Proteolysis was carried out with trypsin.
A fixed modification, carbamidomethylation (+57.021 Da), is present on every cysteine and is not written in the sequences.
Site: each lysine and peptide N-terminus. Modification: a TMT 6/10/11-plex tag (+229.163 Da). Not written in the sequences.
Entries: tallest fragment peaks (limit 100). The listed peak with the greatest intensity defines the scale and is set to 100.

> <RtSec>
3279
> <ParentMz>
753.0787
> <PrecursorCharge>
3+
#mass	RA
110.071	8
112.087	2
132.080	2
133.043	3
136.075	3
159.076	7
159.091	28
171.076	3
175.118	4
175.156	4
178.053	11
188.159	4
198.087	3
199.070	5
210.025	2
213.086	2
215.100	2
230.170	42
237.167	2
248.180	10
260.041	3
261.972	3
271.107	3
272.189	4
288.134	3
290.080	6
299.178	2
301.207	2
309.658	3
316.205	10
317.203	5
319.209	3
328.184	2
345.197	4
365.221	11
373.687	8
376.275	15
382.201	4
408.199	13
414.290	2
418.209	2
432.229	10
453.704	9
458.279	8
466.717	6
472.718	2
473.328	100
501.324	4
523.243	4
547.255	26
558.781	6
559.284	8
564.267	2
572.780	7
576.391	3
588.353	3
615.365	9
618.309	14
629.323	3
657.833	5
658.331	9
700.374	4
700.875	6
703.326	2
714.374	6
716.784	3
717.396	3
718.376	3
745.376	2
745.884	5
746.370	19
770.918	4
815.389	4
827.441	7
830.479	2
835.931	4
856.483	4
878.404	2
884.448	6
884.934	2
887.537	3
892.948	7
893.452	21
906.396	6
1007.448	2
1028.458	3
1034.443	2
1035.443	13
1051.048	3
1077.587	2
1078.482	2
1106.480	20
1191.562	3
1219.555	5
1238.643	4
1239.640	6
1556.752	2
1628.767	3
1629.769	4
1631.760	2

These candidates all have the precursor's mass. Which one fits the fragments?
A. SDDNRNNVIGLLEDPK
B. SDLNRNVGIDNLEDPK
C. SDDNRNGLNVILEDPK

SDDNRNNVIGLLEDPK, candidate A.

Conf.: 99%
Peak identities: 473.328 (y2), 230.170 (whole tag), 547.255 (b3), 376.275 (y1), 432.229 (b2), 892.948 (b14^2), 572.780 (b8^2), 714.374 (b11^2), 317.203 (b1), 657.833 (b10^2), 700.374 (y4-17), 523.243 (b7^2), 770.918 (b12^2), 629.323 (b9^2), 588.353 (y3), 1028.458 (b7-17), 717.396 (y4), 237.167 (y2^2), 830.479 (y5), 112.087 (imm. R-17), 564.267 (b8-17^2)